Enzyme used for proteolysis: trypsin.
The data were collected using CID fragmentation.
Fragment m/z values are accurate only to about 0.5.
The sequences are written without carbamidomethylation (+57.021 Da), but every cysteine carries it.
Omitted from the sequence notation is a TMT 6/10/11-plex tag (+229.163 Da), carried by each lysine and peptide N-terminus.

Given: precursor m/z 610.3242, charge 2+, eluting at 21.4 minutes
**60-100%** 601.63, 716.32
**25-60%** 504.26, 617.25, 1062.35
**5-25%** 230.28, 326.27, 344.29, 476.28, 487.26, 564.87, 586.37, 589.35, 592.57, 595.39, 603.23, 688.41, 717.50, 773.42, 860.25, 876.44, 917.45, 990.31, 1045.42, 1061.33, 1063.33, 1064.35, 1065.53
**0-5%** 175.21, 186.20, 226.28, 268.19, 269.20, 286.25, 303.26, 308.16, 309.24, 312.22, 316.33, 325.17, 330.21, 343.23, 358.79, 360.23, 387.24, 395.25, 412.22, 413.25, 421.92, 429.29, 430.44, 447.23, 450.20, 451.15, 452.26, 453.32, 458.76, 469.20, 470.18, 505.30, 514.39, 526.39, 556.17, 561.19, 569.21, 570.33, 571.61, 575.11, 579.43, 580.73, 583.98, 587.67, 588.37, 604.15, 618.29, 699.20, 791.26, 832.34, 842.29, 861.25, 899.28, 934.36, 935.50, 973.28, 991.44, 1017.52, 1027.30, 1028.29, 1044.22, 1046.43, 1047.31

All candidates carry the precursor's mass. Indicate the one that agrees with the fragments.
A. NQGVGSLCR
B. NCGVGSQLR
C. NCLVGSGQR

C, which is NCLVGSGQR.

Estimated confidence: 99%
Matched peaks: 175.21 (y1) | 360.23 (y3) | 447.23 (y4) | 603.23 (y6) | 716.32 (y7) | 876.44 (y8) | 344.29 (b1) | 617.25 (b3) | 773.42 (b5) | 917.45 (b7) | 1045.42 (b8) | 476.28 (a2) | 589.35 (a3) | 1017.52 (a8) | 487.26 (b2-NH3 or y5-NH3) | 504.26 (y5 or b2) | 601.63 (precursor-H2O^2) | 604.15 (y6 iso1) | 618.29 (b3 iso1) | 717.50 (y7 iso1) | 1046.43 (b8 iso1)